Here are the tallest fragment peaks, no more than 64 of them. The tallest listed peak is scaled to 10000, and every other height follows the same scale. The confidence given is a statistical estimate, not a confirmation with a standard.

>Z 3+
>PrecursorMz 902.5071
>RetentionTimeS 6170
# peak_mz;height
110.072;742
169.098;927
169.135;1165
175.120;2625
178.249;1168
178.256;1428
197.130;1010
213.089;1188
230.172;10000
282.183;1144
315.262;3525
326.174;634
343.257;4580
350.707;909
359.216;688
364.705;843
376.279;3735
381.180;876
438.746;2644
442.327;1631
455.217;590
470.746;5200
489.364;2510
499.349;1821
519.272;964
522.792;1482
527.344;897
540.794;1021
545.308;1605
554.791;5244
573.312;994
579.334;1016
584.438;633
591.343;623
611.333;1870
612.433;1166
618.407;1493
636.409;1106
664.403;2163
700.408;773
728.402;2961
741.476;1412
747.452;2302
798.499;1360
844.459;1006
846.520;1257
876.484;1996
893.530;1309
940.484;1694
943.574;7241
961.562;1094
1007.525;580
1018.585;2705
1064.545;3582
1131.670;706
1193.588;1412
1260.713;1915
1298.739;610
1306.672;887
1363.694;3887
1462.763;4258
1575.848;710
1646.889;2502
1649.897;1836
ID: (tmt)-IM(ox)THPDPALIGEEIPVEELK(tmt) - confident
Modified residues: a TMT 6/10/11-plex tag on the N-terminus, oxidation on M2 and a TMT 6/10/11-plex tag on K20; Formula: C116[13C]8H203N25[15N]2O37S; Theoretical neutral mass: 2704.4763 Da; Precursor mass error: +8.6 ppm; Intensity explained: 53%; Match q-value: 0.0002; From protein: Methyl-accepting chemotaxis sensory transducer with Cache sensor (Dhaf_1328, B8G266); Order not shown by the fragments: M2-T3, P5-D6, I10-I14
What each peak is: 110.072 (immonium H), 230.172 (tag ion), 282.183 (internal PAL), 315.262 (a1), 326.174 (internal PVE), 343.257 (b1), 364.705 (b4²⁺), 376.279 (y1), 381.180 (internal PDPA), 455.217 (internal PVEE), 470.746 (b6²⁺), 489.364 (y2), 519.272 (b7²⁺), 527.344 (b3-CH4SO), 554.791 (b8²⁺), 591.343 (b3), 611.333 (b9²⁺), 618.407 (y3), 664.403 (b4-CH4SO), 700.408 (a4), 728.402 (b4), 747.452 (y4), 846.520 (y5), 876.484 (b6-CH4SO), 940.484 (b6), 943.574 (y6)
Apparently also in the isolation window: (tmt)-IVGLEGYGLEIQER, charge 2, m/z 903.01; its peaks: 175.120 (y1), 442.327 (b2), 499.349 (b3), 545.308 (y4), 612.433 (b4), 741.476 (b5), 798.499 (b6), 844.459 (y7), 961.562 (b7), 1007.525 (y8), 1018.585 (b8), 1064.545 (y9), 1131.670 (b9), 1193.588 (y10), 1260.713 (b10), 1306.672 (y11), 1363.694 (y12), 1462.763 (y13)

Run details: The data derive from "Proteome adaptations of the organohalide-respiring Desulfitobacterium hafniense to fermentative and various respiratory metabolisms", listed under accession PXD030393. Material from Desulfitobacterium hafniense DCB-2 was analysed. The sample: strain: DCB-2; material: cells; extract: OFF-Gel peptide fraction; fraction: 01. enzyme=trypsin. Instrument used: Orbitrap Fusion Lumos. Fragmentation used: HCD.